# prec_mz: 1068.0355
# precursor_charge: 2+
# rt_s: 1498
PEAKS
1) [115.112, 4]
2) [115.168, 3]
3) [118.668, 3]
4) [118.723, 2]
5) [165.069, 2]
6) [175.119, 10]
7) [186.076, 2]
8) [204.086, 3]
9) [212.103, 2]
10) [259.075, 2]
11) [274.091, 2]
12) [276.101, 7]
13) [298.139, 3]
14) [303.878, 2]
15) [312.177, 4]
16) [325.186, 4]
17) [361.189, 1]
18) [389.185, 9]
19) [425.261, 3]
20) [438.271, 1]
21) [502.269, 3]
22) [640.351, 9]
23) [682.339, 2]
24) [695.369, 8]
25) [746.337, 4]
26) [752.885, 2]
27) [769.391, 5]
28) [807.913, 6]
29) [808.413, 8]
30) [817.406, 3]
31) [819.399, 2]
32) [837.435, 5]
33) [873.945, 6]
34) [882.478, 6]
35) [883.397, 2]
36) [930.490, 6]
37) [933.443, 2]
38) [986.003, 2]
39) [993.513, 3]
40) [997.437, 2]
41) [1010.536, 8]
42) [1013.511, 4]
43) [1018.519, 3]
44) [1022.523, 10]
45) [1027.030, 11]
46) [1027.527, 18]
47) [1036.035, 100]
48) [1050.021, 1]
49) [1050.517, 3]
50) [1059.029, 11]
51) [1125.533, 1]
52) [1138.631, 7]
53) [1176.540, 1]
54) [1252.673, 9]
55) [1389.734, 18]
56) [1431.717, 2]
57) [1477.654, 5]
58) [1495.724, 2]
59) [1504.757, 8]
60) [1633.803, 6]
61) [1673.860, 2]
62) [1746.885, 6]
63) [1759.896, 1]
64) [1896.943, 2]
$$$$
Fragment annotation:
y1+ +R 175.119
y2+ +H 312.177
y3+ +L 425.261
y5+ +SQ 640.351
y6+ +E 769.391
y7+ +L 882.478
y8+ +Q 1010.536
y9+ +K 1138.631
y10+ +N 1252.673
y11+ +H 1389.734
y11++ 695.369
y12+ +D 1504.757
y12++ 752.885
y13+ +E 1633.803
y13++ 817.406
y14+ +L 1746.885
y14++ 873.945
y15++ +I 930.490
b2+ +M(+15.99)Q 276.101
b3+ +I 389.185
b4+ +L 502.269
b6+ +ED 746.337
b7+ +H 883.397
b8+ +N 997.437
b9+ +K 1125.533
b12+ +QLE 1495.724
y8-NH3+ 993.513
y16-NH3++ 986.003
b2-CH4SO+ 212.103
b2-NH3+ 259.075
b3-CH4SO+ 325.186
b4-CH4SO+ 438.271
b6-CH4SO+ 682.339
b7-CH4SO+ 819.399
b8-CH4SO+ 933.443
b12-CH4SO+ 1431.717
b15-CH4SO+ 1759.896
b16-CH4SO+ 1896.943
a3+ 361.189
p-CH4SO++ 1036.035
p-H2O++ 1059.029
Best candidate: M(+15.99)QILEDHNKQLESQLHR
Posterior probability: 99%
Other candidates: none found
Mods: oxidation on M1
Chemical formula: C89H147N29O30S
Calculated monoisotopic mass: 2134.0589 Da
Precursor mass error: -1.2 ppm
Bonds covered: 14 of 16
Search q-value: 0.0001
Precursor neutral mass: 2134.056 Da

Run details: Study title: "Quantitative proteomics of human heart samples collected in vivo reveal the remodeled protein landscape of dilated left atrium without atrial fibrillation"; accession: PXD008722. Source organism: Homo sapiens. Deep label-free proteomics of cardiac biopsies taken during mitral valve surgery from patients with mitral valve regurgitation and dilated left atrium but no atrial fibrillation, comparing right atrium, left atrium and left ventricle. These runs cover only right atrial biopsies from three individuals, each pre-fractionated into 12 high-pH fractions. Conditions of this sample: material: right atrium biopsy; clinical group: mitral valve regurgitation; fraction: 3. The proteins were cleaved with trypsin. Instrument and fragmentation method: Q Exactive, HCD.